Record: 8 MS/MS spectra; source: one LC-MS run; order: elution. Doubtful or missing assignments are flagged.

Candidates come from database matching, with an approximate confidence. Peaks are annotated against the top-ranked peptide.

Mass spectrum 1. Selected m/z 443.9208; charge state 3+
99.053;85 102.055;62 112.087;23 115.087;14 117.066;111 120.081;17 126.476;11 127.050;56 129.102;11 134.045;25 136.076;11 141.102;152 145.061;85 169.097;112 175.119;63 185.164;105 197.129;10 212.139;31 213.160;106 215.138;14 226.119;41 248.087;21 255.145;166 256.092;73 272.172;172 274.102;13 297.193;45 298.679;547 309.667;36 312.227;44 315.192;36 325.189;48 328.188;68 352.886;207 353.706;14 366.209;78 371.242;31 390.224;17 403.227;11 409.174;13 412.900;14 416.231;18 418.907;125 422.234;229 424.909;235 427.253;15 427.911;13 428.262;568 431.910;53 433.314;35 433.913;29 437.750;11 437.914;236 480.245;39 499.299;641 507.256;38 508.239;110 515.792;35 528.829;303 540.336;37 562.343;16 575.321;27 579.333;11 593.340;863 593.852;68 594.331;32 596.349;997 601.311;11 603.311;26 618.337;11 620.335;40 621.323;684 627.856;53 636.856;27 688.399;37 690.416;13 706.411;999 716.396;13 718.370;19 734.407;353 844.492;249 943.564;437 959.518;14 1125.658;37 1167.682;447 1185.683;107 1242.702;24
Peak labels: -
Best candidate: no reliable match

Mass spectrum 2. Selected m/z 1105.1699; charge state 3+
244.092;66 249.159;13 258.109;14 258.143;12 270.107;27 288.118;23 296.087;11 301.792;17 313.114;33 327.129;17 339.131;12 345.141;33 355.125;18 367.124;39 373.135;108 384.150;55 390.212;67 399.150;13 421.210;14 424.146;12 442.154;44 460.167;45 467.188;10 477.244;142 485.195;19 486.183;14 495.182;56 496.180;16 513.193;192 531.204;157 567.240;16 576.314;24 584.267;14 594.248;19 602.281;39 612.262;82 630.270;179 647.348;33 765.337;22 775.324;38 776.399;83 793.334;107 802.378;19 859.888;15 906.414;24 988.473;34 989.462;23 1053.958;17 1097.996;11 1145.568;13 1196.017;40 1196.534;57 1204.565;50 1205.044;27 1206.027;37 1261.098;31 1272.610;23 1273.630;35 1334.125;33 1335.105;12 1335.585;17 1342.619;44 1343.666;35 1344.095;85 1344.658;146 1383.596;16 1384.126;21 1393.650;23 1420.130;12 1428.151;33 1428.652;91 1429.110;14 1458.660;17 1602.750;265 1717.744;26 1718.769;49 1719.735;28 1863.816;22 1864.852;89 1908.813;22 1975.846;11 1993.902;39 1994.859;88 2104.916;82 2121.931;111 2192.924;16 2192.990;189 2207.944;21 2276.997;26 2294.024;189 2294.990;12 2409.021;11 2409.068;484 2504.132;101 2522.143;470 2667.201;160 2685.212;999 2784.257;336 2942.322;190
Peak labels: 390.21 [y3], 477.24 [y4], 576.31 [y5], 647.35 [y6], 776.40 [y7], 988.47 [y9], 1343.67 [y13], 1602.75 [y16], 1864.85 [y18], 1993.90 [y19], 2121.93 [y20], 2192.99 [y21], 2294.02 [y22], 1261.10 [y24(2+)], 1342.62 [y25(2+)], 244.09 [b3], 373.14 [b4], 460.17 [b5], 531.20 [b6], 630.27 [b7], 793.33 [b8], 906.41 [b9], 1975.85 [y19-H2O], 2104.92 [y20-NH3], 2277.00 [y22-NH3], 1196.02 [y23-NH3(2+)], 2504.13 [y24-NH3], 2667.20 [y25-NH3], 355.13 [b4-H2O], 442.15 [b5-H2O], 513.19 [b6-H2O], 612.26 [b7-H2O], 775.32 [b8-H2O], 345.14 [a4], 602.28 [a7], 765.34 [a8], 258.11 [internal QE], 258.14 [internal SAV], 270.11 [internal AES-H2O], 288.12 [internal AES], 421.21 [internal SAVY]
Best candidate: N[+0.9840]GAESAVYINTAQEFDGSDAGARPDEAVSWGK
How sure: 90%
Theoretical neutral mass: 3312.4807 Da
Precursor error: +2.2 ppm
Bonds covered: 20 of 31
Species: Sordaria macrospora

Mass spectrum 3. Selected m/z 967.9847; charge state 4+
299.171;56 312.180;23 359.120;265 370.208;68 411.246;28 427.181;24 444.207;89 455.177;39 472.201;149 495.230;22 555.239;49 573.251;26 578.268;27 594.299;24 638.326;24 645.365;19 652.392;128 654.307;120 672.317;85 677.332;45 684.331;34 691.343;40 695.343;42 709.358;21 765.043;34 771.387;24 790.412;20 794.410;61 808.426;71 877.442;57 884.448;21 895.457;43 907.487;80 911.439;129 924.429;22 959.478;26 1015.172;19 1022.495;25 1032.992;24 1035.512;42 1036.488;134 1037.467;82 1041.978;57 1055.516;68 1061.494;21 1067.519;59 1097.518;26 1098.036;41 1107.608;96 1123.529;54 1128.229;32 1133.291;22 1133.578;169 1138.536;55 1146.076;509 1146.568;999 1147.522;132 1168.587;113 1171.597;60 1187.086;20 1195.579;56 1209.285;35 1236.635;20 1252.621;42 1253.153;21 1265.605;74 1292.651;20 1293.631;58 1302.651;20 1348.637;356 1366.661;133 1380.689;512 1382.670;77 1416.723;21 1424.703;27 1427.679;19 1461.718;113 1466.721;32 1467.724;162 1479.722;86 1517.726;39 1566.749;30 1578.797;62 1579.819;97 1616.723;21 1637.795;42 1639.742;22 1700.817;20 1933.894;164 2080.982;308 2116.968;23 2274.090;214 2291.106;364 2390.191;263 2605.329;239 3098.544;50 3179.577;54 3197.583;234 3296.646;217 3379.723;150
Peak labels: 312.18 [y2], 411.25 [y3], 652.39 [y5], 1055.52 [y9], 1168.59 [y10], 1380.69 [y12], 1517.73 [y13], 1933.89 [y17], 2080.98 [y18], 1097.52 [y19(2+)], 2291.11 [y20], 1146.08 [y20(2+)], 2390.19 [y21], 1195.58 [y21(2+)], 1302.65 [y23(2+)], 3098.54 [y29], 3197.58 [y30], 3296.65 [y31], 359.12 [b3], 472.20 [b4], 573.25 [b5], 672.32 [b6], 771.39 [b7], 1022.50 [b10], 1265.61 [b13], 1366.66 [b14], 1479.72 [b15], 1578.80 [b16], 1293.63 [b25(2+)], 1700.82 [y15-H2O], 2274.09 [y20-NH3], 1187.09 [y21-NH3(2+)], 3179.58 [y30-H2O], 3379.72 [y32-H2O], 455.18 [b4-NH3], 555.24 [b5-H2O], 654.31 [b6-H2O], 1348.64 [b14-H2O], 1461.72 [b15-H2O], 1236.64 [b24-NH3(2+)], 444.21 [a4]
Best candidate: N[+0.9840]ENITVVGGHSGVTIVPLFSQSNHPDLSSNDQLVHR
How sure: 60%
Other possibilities: NEN[+0.9840]ITVVGGHSGVTIVPLFSQSNHPDLSSNDQLVHR, 35%
Localization is not certain.
Species: Sordaria macrospora

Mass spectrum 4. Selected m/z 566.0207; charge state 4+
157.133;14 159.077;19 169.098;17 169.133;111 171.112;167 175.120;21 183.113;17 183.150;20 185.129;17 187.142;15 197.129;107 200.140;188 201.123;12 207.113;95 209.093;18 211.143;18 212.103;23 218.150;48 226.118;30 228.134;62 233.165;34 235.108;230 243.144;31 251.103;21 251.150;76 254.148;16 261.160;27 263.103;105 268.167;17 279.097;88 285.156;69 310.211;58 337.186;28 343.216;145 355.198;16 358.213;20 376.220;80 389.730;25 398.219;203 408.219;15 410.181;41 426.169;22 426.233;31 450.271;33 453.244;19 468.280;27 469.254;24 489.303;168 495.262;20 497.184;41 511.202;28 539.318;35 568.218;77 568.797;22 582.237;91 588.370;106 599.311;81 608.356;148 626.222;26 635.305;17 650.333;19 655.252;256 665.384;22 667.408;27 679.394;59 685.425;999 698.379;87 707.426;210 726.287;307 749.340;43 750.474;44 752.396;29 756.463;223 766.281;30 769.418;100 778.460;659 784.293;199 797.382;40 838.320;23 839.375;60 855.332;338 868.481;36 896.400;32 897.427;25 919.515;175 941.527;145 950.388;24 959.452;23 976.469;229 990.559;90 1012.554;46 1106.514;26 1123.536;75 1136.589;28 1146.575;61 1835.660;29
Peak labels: 218.15 [y2], 626.22 [y3], 784.29 [y5], 855.33 [y6], 171.11 [b2], 285.16 [b3], 769.42 [b7], 868.48 [b8], 1146.58 [b10], 200.14 [y2-H2O], 201.12 [y2-NH3], 766.28 [y5-H2O], 752.40 [b7-NH3], 426.23 [b8-NH3(2+)]
Best candidate: AVNINKEVYDFLASAC[+305.0682]AK
How sure: 40%

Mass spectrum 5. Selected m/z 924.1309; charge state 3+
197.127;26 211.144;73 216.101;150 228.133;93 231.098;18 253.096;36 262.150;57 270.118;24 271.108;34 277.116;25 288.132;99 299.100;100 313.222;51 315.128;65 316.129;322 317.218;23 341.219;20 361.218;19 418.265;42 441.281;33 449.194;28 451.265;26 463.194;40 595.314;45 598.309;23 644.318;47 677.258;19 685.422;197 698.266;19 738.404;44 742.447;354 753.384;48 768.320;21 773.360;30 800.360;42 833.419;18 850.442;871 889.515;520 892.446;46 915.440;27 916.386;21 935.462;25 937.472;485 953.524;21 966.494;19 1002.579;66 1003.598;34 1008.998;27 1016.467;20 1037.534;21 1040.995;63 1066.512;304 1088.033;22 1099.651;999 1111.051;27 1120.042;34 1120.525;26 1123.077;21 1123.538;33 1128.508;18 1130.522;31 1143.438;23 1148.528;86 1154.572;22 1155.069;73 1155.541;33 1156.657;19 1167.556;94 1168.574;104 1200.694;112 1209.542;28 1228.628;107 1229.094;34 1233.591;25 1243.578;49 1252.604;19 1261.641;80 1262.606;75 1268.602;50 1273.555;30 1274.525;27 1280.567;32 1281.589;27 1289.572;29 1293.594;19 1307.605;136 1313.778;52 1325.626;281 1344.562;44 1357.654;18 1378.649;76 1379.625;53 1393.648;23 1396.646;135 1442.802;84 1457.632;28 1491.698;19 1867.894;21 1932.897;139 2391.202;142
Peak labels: 262.15 [y2], 361.22 [y3], 595.31 [y5], 753.38 [y7], 850.44 [y8], 937.47 [y9], 1066.51 [y10], 1167.56 [y11], 1268.60 [y12], 1325.63 [y13], 1396.65 [y14], 1867.89 [y19], 228.13 [b3], 341.22 [b4], 1148.53 [b13], 1261.64 [b14], 833.42 [y8-NH3], 1307.61 [y13-H2O], 1378.65 [y14-H2O], 1379.63 [y14-NH3], 451.27 [b6-H2O], 738.40 [b9-H2O], 1016.47 [b11-H2O], 1130.52 [b13-H2O], 313.22 [a4]
Best candidate: GLGLGASTVM[+15.9949]MGGLLAGTTESPGTSFVSR
How sure: 70%
Other possibilities: GLGLGASTVMM[+15.9949]GGLLAGTTESPGTSFVSR, 25%
Localization is not certain.
Species: Sordaria macrospora

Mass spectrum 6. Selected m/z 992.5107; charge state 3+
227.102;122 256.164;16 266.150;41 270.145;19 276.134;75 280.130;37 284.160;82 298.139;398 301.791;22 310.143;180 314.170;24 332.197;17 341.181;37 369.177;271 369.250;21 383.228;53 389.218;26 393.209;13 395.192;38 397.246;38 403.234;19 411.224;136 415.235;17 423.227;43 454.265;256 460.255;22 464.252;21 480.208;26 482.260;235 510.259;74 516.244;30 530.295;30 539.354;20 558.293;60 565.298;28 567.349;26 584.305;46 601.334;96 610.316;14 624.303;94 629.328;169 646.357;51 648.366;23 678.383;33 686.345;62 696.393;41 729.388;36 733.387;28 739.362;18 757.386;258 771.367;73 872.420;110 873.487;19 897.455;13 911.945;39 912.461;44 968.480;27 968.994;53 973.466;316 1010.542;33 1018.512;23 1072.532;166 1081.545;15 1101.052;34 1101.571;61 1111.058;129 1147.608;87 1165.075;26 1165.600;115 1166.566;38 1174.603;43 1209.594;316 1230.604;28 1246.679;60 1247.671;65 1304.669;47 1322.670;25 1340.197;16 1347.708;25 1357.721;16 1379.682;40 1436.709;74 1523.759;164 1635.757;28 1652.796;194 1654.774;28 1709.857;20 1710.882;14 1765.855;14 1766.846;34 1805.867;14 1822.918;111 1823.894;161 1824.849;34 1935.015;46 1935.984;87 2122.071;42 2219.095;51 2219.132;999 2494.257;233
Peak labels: 310.14 [y2], 423.23 [y3], 510.26 [y4], 624.30 [y5], 771.37 [y6], 872.42 [y7], 973.47 [y8], 1072.53 [y9], 1209.59 [y10], 1322.67 [y11], 1379.68 [y12], 1436.71 [y13], 1523.76 [y14], 1652.80 [y15], 1765.86 [y16], 1822.92 [y17], 911.95 [y17(2+)], 1935.98 [y18], 968.48 [y18(2+)], 2122.07 [y20], 2219.13 [y21], 2494.26 [y23], 298.14 [b3], 369.18 [b4], 482.26 [b5], 629.33 [b6], 757.39 [b7], 1304.67 [y11-H2O], 1635.76 [y15-NH3], 1805.87 [y17-NH3], 1101.05 [y21-H2O(2+)], 1101.57 [y21-NH3(2+)], 1165.08 [y22-H2O(2+)], 1165.60 [y22-NH3(2+)], 280.13 [b3-H2O], 464.25 [b5-H2O], 270.15 [a3], 341.18 [a4], 454.27 [a5], 601.33 [a6], 729.39 [a7], 227.10 [internal PE], 266.15 [internal PSV-H2O], 276.13 [internal FQ], 284.16 [internal PSV], 314.17 [internal EAL], 332.20 [internal ALF], 389.22 [internal LFQ], 397.25 [internal PSVL], 411.22 [internal PEAL], 460.26 [internal ALFQ], 558.29 [internal PEALF], 567.35 [internal PSVLGL], 686.35 [internal PEALFQ]
Best candidate: APEALFQPSVLGLESGGIHVTTFNSIM[+31.9898]K
How sure: 90%
Theoretical neutral mass: 2974.5110 Da
Precursor error: -0.2 ppm
Bonds covered: 23 of 27

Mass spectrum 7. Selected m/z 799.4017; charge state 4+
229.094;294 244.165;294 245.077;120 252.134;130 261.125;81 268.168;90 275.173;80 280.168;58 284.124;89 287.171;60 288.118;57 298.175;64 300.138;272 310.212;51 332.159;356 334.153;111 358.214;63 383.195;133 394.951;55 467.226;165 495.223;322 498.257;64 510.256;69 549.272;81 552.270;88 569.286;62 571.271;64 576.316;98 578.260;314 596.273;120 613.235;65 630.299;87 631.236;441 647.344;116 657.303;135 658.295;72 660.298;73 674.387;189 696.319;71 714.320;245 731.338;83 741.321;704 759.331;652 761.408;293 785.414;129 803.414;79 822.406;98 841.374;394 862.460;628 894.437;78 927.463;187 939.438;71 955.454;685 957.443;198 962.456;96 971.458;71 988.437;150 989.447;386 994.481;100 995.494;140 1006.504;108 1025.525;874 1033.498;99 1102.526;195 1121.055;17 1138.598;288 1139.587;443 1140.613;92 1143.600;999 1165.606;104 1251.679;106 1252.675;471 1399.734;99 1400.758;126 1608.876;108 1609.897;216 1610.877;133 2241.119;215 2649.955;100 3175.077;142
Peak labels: 244.17 [y2], 674.39 [y7], 761.41 [y8], 862.46 [y9], 1025.53 [y10], 1138.60 [y11], 1251.68 [y12], 1608.88 [y15], 647.34 [y18(3+)], 261.13 [b2], 332.16 [b3], 495.22 [b4], 658.30 [b5], 759.33 [b6], 955.45 [b8], 741.32 [b6-H2O], 467.23 [a4], 731.34 [a6], 927.46 [a8], 287.17 [internal TGK], 288.12 [internal ASE], 298.18 [internal TPV], 300.14 [internal PMA], 358.21 [internal PLF], 596.27 [internal PAYYT], 631.24 [internal PMASED], 1252.68 [y12 iso1]
Best candidate: YPAYYTPVPMASEDPLFLLYTSGSTGKPK as its M+1 isotope
How sure: 99%
Theoretical neutral mass: 3192.5729 Da
Bonds covered: 15 of 28
Species: Sordaria macrospora

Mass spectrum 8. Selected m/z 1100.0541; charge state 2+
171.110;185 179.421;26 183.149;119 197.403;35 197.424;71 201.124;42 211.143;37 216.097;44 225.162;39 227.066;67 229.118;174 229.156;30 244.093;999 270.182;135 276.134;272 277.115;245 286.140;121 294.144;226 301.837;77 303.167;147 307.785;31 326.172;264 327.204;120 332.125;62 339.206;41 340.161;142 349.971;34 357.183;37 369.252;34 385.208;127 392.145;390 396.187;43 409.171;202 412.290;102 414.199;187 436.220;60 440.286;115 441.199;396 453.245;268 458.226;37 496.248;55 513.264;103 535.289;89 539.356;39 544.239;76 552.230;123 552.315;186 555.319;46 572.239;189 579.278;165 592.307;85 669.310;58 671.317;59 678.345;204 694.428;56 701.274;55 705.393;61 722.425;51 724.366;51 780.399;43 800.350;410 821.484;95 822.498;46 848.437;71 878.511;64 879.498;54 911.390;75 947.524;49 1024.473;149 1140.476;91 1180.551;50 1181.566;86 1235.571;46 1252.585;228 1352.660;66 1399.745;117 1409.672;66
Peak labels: 294.14 [y2], 409.17 [y3], 579.28 [y5], 678.35 [y6], 947.52 [y9], 1399.75 [y14], 229.12 [b2], 326.17 [b3], 669.31 [b6], 800.35 [b7], 1252.59 [b12], 276.13 [y2-H2O], 277.12 [y2-NH3], 392.15 [y3-NH3], 1235.57 [b12-NH3], 201.12 [a2], 270.18 [internal IVG], 286.14 [internal GID], 327.20 [internal NIV], 340.16 [internal PAGN], 369.25 [internal VGLV], 385.21 [internal VGID], 414.20 [internal GIDQ], 441.20 [internal PIDD], 453.25 [internal PAGNI], 552.32 [internal PAGNIV], 572.24 [internal PIDDM]
Best candidate: VEPIDDMPAGNIVGLVGIDQF
How sure: 99%
Theoretical neutral mass: 2198.0929 Da
Precursor error: +0.3 ppm
Bonds covered: 9 of 20
Species: Sordaria macrospora
Cleavage: one end was not made by the enzyme

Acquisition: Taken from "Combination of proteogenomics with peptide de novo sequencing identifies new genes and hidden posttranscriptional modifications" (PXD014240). Sample origin: Sordaria macrospora. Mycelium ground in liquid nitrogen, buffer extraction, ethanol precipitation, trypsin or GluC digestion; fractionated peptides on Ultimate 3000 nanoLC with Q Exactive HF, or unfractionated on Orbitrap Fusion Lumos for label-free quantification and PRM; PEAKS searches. The sample: strain: R19027 (wild type); genotype: wild type; genome: PRJNA391581; material: mycelium; time: 7 days; medium: BMM liquid medium; method: trypsin digestion, pH 8. The proteins underwent trypsin digestion.